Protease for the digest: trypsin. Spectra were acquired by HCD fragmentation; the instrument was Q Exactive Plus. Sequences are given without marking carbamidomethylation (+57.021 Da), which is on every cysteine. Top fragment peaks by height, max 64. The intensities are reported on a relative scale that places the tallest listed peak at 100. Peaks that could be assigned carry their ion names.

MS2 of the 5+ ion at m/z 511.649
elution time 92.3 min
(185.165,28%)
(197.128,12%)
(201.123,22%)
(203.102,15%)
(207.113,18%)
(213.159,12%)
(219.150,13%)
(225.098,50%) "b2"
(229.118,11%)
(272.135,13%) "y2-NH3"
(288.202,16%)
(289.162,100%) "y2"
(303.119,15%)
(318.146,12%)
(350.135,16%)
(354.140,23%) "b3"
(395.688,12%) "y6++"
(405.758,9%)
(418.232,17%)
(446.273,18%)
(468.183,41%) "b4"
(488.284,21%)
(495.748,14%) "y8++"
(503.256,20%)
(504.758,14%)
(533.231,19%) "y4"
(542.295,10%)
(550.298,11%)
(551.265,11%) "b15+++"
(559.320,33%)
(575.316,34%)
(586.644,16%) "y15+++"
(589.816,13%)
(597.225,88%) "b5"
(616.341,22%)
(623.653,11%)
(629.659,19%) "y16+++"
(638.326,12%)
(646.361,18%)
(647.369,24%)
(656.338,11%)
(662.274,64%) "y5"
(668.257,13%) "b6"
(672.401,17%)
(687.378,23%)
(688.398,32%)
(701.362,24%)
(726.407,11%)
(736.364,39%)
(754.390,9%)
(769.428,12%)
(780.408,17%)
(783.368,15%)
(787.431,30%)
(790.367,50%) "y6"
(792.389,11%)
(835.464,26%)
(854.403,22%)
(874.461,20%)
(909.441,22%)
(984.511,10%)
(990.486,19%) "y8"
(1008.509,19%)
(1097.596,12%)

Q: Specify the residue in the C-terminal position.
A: It is arginine (R).

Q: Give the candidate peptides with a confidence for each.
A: SHENEAEALRGEIQSLKEEN(deam)NR
Posterior probability: 0.98

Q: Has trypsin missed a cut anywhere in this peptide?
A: 2 (after R10 and K17).

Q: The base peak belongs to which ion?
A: The m/z 289.162 peak is y2, meaning the last 2 residues (NR), charge 1+.

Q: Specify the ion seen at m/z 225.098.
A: You are looking at b2 at m/z 225.098, which corresponds to the first 2 residues (SH), charge 1+.

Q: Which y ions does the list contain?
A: y2, y4, y5, y6, y8, y15 and y16.